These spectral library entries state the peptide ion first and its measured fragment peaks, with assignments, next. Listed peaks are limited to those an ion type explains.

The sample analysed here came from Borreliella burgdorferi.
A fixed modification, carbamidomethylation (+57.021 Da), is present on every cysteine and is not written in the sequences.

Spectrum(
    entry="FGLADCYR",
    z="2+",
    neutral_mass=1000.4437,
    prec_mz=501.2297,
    Mz=[86.096,120.081,136.075,143.118,157.133,158.092,171.112,175.119,177.102,185.128,205.097,318.181,338.183,347.102,481.189,498.213,613.240,667.251,684.278,797.361,854.383],
    rel=[0.89,1.00,0.14,0.06,0.06,0.03,0.04,0.14,0.13,0.05,0.25,0.07,0.04,0.02,0.02,0.29,0.36,0.02,0.83,0.26,0.66],
    annotation=["imm L/I","imm F","imm Y","int GL-CO","int LA-CO","y1-NH3+","int GL","y1+","a2+","int LA","b2+","b3+","y2+","int ADC","y3-NH3+","y3+","y4+","y5-NH3+","y5+","y6+","y7+"]
)
Match confidence: 0.99